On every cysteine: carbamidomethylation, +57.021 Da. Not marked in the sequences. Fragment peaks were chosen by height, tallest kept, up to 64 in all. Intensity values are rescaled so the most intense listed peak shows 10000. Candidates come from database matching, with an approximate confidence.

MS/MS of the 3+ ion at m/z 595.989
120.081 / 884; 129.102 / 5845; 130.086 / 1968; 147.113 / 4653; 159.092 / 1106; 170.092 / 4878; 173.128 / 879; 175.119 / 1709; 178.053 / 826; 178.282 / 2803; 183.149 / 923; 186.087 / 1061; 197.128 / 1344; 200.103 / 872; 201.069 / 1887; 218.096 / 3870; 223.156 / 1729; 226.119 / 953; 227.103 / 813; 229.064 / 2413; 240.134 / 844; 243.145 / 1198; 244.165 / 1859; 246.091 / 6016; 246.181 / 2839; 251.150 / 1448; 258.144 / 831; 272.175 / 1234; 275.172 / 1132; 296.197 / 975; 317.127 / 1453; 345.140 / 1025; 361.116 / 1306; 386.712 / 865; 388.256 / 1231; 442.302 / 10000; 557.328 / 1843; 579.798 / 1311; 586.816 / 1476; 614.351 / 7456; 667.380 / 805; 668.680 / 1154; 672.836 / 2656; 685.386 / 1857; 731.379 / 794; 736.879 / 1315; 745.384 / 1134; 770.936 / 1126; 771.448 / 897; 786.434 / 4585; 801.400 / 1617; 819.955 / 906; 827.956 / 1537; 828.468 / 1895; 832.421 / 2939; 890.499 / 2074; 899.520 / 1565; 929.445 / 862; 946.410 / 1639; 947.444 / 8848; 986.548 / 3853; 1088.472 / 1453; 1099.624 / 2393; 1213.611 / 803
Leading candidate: MNAQNKLSLTQDPVVK, probability 0.99
Modifications: none
Molecular formula: C76H132N22O25S
Intensity explained: 50%
Cleavages seen: 13 of 15
From protein: Heat shock 70 kDa protein 4L (Hspa4l, P48722)
Protein positions: 752-767
Ion assignments: 442.302 (y_4), 246.091 (b_2), 129.102 (y_1-H2O), 147.113 (y_1), 786.434 (y_7), 218.096 (a_2), 986.548 (y_9), 246.181 (y_2), 672.836 (b_12^2+), 229.064 (b_2-NH3), 1099.624 (y_10), 130.086 (y_1-NH3), 685.386 (y_6), 557.328 (y_5), 899.520 (y_8), 827.956 (y_15^2+), 317.127 (b_3), 197.128 (internal PV), 243.145 (internal NK), 770.936 (y_14^2+), 186.087 (internal NA), 345.140 (internal TQD), 296.197 (internal PVV), 173.128 (y_3^2+), 200.103 (internal AQ), 667.380 (y_6-H2O)
Looks chimeric with: NMDSMPELQK/2 at m/z 596.77, with 275.172 (y_2), 361.116 (b_3), 388.256 (y_3), 614.351 (y_5), 832.421 (y_7), 947.444 (y_8)

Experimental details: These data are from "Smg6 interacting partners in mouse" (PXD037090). The origin of the sample is Mus musculus. Recorded for this sample: material: chromatoid body from testis; genotype: Smg6 germ-cell conditional knockout (Ngn3-Cre); extract: DDX4 immunoprecipitation (chromatoid body isolation). Peptides were generated by digestion with trypsin. Mass spectrometer: LTQ Orbitrap Elite. Fragmentation method: HCD.